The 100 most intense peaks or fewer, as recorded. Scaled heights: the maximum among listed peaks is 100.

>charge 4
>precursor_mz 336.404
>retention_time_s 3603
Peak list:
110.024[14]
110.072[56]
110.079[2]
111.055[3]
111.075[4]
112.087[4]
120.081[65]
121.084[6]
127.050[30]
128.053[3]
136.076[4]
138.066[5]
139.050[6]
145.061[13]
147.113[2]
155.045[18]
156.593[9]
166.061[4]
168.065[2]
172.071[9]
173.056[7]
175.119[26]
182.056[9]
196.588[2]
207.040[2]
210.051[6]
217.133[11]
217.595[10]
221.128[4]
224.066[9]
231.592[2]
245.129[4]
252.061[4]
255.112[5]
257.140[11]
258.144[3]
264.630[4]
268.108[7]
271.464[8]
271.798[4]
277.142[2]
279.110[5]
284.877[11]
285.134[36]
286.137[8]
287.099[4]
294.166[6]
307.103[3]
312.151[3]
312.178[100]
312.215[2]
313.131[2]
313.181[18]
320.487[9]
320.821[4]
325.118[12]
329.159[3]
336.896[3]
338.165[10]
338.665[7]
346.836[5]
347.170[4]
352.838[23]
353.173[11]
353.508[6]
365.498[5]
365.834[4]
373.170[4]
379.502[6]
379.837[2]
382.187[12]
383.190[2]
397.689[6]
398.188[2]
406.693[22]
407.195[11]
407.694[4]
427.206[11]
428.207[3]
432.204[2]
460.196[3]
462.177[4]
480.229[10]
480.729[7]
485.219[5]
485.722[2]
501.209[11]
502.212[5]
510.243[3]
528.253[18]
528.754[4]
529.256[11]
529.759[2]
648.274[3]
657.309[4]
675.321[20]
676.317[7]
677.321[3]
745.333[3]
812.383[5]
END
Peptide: DGNPFHFTDHR (almost certain, 99%)
Mods: none | Molecular formula: C59H79N19O18 | Monoisotopic mass: 1341.5850 Da | Bond coverage: 9 of 10 | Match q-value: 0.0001 | Precursor neutral mass: 1341.587 Da | Residues whose order the peaks leave open: D1-G2
Peak labels:
  312.178 y2
  120.081 F immonium
  110.072 H immonium
  285.134 int(FH)
  175.119 y1
  352.838 y8^3
  406.693 y6^2
  675.321 y5
  528.253 y4
  313.181 y2 M+1
  155.045 b2-18
  145.061 a2
  382.187 int(PFH)
  217.133 int(PF-28)
  427.206 y3
  257.140 int(FH-28)
  353.173 y8^3 M+1
  501.209 int(HFTD)
  529.256 int(PFHF)
  407.195 y6^2 M+1
  338.165 y5^2
  480.229 y7^2
  320.487 y7^3
  156.593 y2^2
  172.071 int(GN)
  271.464 y6^3
  286.137 int(FH) M+1
  338.665 y5^2 M+1
  173.056 b2
  480.729 y7^2 M+1
  294.166 y2-18
  121.084 F immonium M+1
  353.508 y8^3 M+2
  397.689 y6-18^2
  812.383 y6
  502.212 int(HFTD) M+1
  264.630 y4^2
  657.309 y5-18
  320.821 y7^3 M+1
  407.694 y6^2 M+2
  271.798 y6^3 M+1
  287.099 b3
  111.075 H immonium M+1
  245.129 int(PF)
  112.087 R-17 immonium
  329.159 y5-18^2
  428.207 y3 M+1
  510.243 y4-18
  258.144 int(FH-28) M+1
  745.333 int(PFHFTD)
  383.190 int(PFH) M+1
  398.188 y6-18^2 M+1
  432.204 int(FHF)

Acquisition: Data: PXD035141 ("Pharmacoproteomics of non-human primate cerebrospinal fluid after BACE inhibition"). Organism of origin: Macaca mulatta. The protease used was trypsin. The mass spectrometer used was Q Exactive, with HCD as the fragmentation method.